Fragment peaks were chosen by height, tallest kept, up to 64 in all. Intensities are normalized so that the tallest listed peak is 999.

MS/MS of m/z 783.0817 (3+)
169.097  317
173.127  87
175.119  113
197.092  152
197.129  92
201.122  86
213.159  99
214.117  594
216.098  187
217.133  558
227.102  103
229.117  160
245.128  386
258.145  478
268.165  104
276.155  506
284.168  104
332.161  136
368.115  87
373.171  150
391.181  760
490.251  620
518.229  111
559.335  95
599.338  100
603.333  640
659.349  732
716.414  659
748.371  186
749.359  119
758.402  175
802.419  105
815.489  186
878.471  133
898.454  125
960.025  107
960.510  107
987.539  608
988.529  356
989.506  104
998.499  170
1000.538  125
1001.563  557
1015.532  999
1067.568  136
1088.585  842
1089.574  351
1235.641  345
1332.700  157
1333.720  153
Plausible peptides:
- VNTNYRPGLPFSGQ(+0.98)VLLVDEK (probable, 95%)
Mods: deamidation on Q14
Elemental formula: C106H167N27O33
Calculated monoisotopic mass: 2346.2220 Da
Matched intensity: 75%
Precursor neutral mass: 2346.223 Da
Residues the ladder does not order: V1-N2, T3-N4, P7-L9, G13-Q14, E20-K21
Ion assignments:
169.097  317 "n/a"
173.127  87 "n/a"
175.119  113 "n/a"
197.092  152 "b2-17"
197.129  92 "n/a"
201.122  86 "int Q(+0.98)V-28"
213.159  99 "int VL"
214.117  594 "b2"
216.098  187 "int NT"
217.133  558 "int PF-28"
227.102  103 "n/a"
229.117  160 "int Q(+0.98)V"
245.128  386 "int PF"
258.145  478 "y2-18"
268.165  104 "int PGL"
276.155  506 "y2"
284.168  104 "n/a"
332.161  136 "int PFS"
368.115  87 "n/a"
373.171  150 "y3-18"
391.181  760 "y3"
490.251  620 "y4"
518.229  111 "n/a"
559.335  95 "n/a"
599.338  100 "n/a"
603.333  640 "y5"
659.349  732 "n/a"
716.414  659 "y6"
748.371  186 "b6"
749.359  119 "n/a"
758.402  175 "n/a"
802.419  105 "n/a"
815.489  186 "y7"
878.471  133 "y16^2"
898.454  125 "n/a"
960.025  107 "y17^2"
960.510  107 "n/a"
987.539  608 "a9"
988.529  356 "n/a"
989.506  104 "n/a"
998.499  170 "b9-17"
1000.538  125 "n/a"
1001.563  557 "y9"
1015.532  999 "b9"
1067.568  136 "y19^2"
1088.585  842 "y10"
1089.574  351 "n/a"
1235.641  345 "y11"
1332.700  157 "y12"
1333.720  153 "n/a"

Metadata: The proteins had been digested by trypsin. The instrument was Q Exactive Plus.